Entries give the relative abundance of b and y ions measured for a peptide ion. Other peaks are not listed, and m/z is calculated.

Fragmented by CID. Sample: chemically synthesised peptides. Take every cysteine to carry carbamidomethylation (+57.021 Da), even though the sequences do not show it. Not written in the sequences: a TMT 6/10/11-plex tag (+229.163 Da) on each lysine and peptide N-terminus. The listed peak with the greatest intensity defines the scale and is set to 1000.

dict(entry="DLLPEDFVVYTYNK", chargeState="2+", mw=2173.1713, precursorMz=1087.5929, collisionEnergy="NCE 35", data=[(345.1971, 260, "b1+"), (376.2757, 70, "y1+"), (458.2812, 440, "b2+"), (490.3187, 100, "y2+"), (571.3653, 840, "b3+"), (653.3820, 120, "y3+"), (668.4180, 20, "b4+"), (754.4297, 180, "y4+"), (797.4606, 60, "b5+"), (912.4876, 600, "b6+"), (917.4930, 370, "y5+"), (1016.5614, 220, "y6+"), (1059.5560, 300, "b7+"), (1115.6299, 120, "y7+"), (1158.6244, 220, "b8+"), (1257.6929, 200, "b9+"), (1262.6982, 510, "y8+"), (1377.7252, 100, "y9+"), (1420.7561, 100, "b10+"), (1506.7678, 40, "y10+"), (1521.8038, 60, "b11+"), (1603.8206, 1000, "y11+"), (1716.9047, 70, "y12+"), (1798.9100, 40, "b13+"), (1829.9886, 50, "y13+")])

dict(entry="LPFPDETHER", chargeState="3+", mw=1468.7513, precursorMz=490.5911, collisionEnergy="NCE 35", data=[(175.1190, 40, "y1+"), (271.6377, 60, "y4++"), (304.1616, 90, "y2+"), (336.1590, 60, "y5++"), (343.2543, 360, "b1+"), (393.6725, 20, "y6++"), (440.3070, 50, "b2+"), (441.2205, 180, "y3+"), (442.1989, 700, "y7++"), (515.7331, 20, "y8++"), (542.2681, 200, "y4+"), (564.2595, 30, "y9++"), (583.8058, 30, "b8++"), (587.3754, 1000, "b3+"), (648.3271, 80, "b9++"), (671.3107, 170, "y5+"), (786.3376, 210, "y6+"), (799.4551, 140, "b5+"), (883.3904, 180, "y7+"), (928.4977, 40, "b6+"), (1029.5454, 20, "b7+"), (1030.4589, 10, "y8+")])

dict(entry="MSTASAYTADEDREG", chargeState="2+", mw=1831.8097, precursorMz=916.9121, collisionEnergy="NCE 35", data=[(361.1830, 280, "y3+"), (448.2427, 50, "b2+"), (476.2100, 100, "y4+"), (549.2904, 80, "b3+"), (563.7360, 20, "y10++"), (605.2526, 360, "y5+"), (607.2520, 20, "y11++"), (620.3275, 1000, "b4+"), (642.7706, 30, "y12++"), (707.3596, 140, "b5+"), (720.2795, 80, "y6+"), (736.8104, 30, "y14++"), (778.3967, 150, "b6+"), (791.3166, 90, "y7+"), (814.8748, 270, "b13++"), (879.3961, 250, "b14++"), (892.3643, 120, "y8+"), (941.4600, 170, "b7+"), (1042.5077, 110, "b8+"), (1055.4276, 80, "y9+"), (1113.5448, 80, "b9+"), (1126.4647, 80, "y10+"), (1213.4967, 110, "y11+"), (1228.5718, 420, "b10+"), (1284.5338, 80, "y12+"), (1357.6143, 120, "b11+"), (1385.5815, 70, "y13+"), (1472.6412, 390, "b12+")])

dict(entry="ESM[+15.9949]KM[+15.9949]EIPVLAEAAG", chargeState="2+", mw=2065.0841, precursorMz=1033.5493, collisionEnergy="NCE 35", data=[(670.3537, 343, "b7++"), (718.8801, 29, "b8++"), (727.3985, 171, "y8+"), (737.4128, 114, "y12++"), (768.4143, 257, "b9++"), (810.9305, 57, "y13++"), (824.9564, 286, "b10++"), (860.4749, 200, "b11++"), (924.9962, 829, "b12++"), (950.5381, 29, "b4+"), (960.5148, 1000, "b13++"), (969.5251, 714, "y10+"), (996.0333, 314, "b14++"), (1226.6161, 86, "b6+"), (1339.7002, 400, "b7+"), (1535.8214, 57, "b9+")])